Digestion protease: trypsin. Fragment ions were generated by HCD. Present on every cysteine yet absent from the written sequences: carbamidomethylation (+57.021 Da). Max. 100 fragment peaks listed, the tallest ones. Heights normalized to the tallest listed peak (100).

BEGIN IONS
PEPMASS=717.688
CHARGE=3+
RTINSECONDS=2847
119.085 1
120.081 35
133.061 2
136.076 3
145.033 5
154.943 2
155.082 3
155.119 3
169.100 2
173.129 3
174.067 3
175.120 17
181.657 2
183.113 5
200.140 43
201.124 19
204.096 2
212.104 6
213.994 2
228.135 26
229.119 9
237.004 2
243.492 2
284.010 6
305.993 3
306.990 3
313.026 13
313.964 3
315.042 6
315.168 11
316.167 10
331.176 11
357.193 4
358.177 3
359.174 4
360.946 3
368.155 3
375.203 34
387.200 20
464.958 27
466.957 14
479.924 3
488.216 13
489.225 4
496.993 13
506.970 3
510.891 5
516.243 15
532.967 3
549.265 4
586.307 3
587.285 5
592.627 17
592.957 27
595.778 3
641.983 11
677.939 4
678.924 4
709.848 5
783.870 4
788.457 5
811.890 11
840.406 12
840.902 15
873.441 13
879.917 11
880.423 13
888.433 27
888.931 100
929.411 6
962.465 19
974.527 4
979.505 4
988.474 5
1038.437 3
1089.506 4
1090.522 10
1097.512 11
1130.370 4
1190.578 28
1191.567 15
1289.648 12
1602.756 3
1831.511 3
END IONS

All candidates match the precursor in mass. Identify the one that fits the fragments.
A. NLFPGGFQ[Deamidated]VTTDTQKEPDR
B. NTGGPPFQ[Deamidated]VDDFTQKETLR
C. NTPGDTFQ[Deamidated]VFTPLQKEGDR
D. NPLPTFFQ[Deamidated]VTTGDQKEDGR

A, NLFPGGFQ[Deamidated]VTTDTQKEPDR. b and y ions that find a matching peak: 17 for A, 1 for B, 1 for C and 2 for D.

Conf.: high
Fragment annotation:
888.931 y16 2+
200.140 a2
120.081 immonium F
375.203 b3
1190.578 y10
592.957 y16 3+
228.135 b2
387.200 y3
962.465 y17 2+
201.124 int. VT
175.120 y1
840.902 y15 2+ isotope
516.243 y4
873.441 y7
488.216 int. PGGFQ[Deamidated]
880.423 y16-NH3 2+
1289.648 y11
840.406 y15 2+
879.917 y16-H2O 2+
811.890 y14 2+
229.119 int. Q[Deamidated]V
212.104 int. PGG
587.285 int. PGGFQ[Deamidated]V
988.474 y8
183.113 int. VT-H2O
709.848 y12 2+
1089.506 y9
357.193 b3-H2O
359.174 int. FPGG
595.778 y10 2+
586.307 b6
358.177 b3-NH3
173.129 int. VT-CO
155.082 int. PG